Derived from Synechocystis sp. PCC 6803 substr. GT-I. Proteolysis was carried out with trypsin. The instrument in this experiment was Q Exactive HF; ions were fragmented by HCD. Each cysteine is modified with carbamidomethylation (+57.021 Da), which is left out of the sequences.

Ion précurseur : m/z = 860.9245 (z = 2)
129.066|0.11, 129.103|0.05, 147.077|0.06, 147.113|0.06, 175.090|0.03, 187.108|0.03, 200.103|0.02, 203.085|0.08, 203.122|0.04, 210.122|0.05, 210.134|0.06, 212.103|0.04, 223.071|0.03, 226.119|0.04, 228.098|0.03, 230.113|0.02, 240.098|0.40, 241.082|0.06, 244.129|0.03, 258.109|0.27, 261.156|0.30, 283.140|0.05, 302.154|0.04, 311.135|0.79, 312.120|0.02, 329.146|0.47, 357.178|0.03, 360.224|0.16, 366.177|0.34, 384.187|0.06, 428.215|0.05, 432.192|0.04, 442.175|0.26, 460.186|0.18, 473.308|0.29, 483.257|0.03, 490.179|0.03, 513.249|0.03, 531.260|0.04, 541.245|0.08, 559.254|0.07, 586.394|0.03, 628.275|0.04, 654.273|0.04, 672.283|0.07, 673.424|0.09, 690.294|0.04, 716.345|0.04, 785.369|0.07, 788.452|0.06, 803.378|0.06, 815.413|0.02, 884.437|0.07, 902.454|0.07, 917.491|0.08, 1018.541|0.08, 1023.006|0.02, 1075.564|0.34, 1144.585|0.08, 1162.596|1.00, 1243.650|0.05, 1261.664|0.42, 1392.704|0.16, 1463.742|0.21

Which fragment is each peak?
| m/z | ion |
|---|---|
| 129.103 | y1-18 |
| 147.113 | y1 |
| 175.090 | int. AM-28 |
| 187.108 | int. VS |
| 200.103 | int. QA |
| 203.085 | int. AM |
| 230.113 | a2 |
| 240.098 | b2-18 |
| 241.082 | b2-17 |
| 244.129 | y2-17 |
| 258.109 | b2 |
| 261.156 | y2 |
| 302.154 | int. AMV |
| 311.135 | b3-18 |
| 312.120 | b3-17 |
| 329.146 | b3 |
| 360.224 | y3 |
| 432.192 | a4 |
| 442.175 | b4-18 |
| 460.186 | b4 |
| 473.308 | y4 |
| 531.260 | a5 |
| 541.245 | b5-18 |
| 559.254 | b5 |
| 586.394 | y5 |
| 628.275 | b6-18 |
| 673.424 | y6 |
| 788.452 | y7 |
| 917.491 | y8 |
| 1018.541 | y9 |
| 1075.564 | y10 |
| 1144.585 | y11-18 |
| 1162.596 | y11 |
| 1243.650 | y12-18 |
| 1261.664 | y12 |
| 1392.704 | y13 |
| 1463.742 | y14 |

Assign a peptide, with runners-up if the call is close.
* EQAMVSGTEDSILVNK, probability 0.99

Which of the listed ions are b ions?
b2, b3, b4 and b5.